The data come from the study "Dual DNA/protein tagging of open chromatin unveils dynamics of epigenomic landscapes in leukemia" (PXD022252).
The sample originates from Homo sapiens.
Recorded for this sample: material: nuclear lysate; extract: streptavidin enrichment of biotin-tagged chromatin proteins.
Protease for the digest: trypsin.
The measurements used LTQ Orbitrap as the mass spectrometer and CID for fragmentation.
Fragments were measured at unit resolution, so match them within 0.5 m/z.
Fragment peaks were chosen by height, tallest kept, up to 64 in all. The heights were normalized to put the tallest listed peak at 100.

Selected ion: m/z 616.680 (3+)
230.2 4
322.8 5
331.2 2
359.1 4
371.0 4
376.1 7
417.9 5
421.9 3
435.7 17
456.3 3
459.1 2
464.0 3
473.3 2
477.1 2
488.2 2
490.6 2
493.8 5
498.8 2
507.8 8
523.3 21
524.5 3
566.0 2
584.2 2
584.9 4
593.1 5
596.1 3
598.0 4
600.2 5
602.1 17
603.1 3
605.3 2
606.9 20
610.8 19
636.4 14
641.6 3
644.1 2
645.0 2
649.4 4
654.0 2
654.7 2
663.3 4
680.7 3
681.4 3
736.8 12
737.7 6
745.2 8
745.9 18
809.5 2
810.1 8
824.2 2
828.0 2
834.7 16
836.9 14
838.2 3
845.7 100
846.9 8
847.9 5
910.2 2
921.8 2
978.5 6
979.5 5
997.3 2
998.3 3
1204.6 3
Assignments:
| m/z | ion |
|---|---|
| 376.1 | y1 |
| 523.3 | y2 |
| 636.4 | y3 |
| 834.7 | y5 |
| 978.5 | y7 |
| 1204.6 | y9 |
| 745.9 | y11++ |
| 488.2 | b2 |
| 322.8 | b3++ |
| 435.7 | b5++ |
| 507.8 | b7++ |
| 606.9 | b9++ |
| 663.3 | b10++ |
| 331.2 | a1 |
| 610.8 | p-H2O+++ |
| 524.5 | y2 M+1 |
Putative IDs:
1. (+229.16)-EERPEGSPTLFK(+229.16), probability 99%
Modifications: a TMT 6/10/11-plex tag on the N-terminus and a TMT 6/10/11-plex tag on K12
Bond coverage: 8 of 11
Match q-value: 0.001
Protein match: Retinoic acid-induced protein 1 (RAI1, Q7Z5J4)
Residues the ladder does not order: P4-E5, G6-S7, P8-T9